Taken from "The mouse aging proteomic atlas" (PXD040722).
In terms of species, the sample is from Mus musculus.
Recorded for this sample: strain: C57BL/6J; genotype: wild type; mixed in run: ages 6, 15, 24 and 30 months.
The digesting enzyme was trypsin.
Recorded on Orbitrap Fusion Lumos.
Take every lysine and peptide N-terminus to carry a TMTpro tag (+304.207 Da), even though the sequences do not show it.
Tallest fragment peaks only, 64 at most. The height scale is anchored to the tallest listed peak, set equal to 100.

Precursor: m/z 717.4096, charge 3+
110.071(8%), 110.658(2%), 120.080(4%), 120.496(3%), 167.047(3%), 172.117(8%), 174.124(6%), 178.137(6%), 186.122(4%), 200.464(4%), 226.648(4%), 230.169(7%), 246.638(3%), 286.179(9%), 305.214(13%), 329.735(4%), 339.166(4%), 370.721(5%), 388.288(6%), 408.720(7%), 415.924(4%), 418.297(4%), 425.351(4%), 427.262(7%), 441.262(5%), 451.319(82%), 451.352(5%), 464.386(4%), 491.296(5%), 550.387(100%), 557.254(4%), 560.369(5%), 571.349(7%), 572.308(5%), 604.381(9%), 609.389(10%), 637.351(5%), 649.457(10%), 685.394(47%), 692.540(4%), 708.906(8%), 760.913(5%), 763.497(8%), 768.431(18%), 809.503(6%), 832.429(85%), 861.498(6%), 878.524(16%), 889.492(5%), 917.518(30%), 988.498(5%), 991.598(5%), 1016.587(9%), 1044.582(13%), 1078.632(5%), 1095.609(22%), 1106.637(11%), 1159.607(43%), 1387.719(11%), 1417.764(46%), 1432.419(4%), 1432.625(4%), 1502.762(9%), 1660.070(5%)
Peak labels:
110.071 H immonium
286.179 b2++
305.214 cleaved tag
418.297 b1
451.319 y1
550.387 y2
571.349 b2
649.457 y3
685.394 b3
763.497 y4
768.431 b4-CH4SO
832.429 b4
861.498 y5-NH3
878.524 y5
1016.587 a6
1044.582 b6
1095.609 b7-CH4SO
1106.637 y7
1159.607 b7
1387.719 b9
Peptide matches: {"LH[Oxidation]NM[Oxidation]IVDLDNVVK": "90%"}
Modified residues: oxidation on H2 and oxidation on M4 | Formula: C82[13C]14H162N20[15N]4O28S | Share of listed intensity explained: 64% | Bond coverage: 11 of 12 | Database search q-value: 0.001 | Protein: MICOS complex subunit Mic60 (Immt, Q8CAQ8) | Protein positions: 330-342 | Measured neutral mass: 2149.207 Da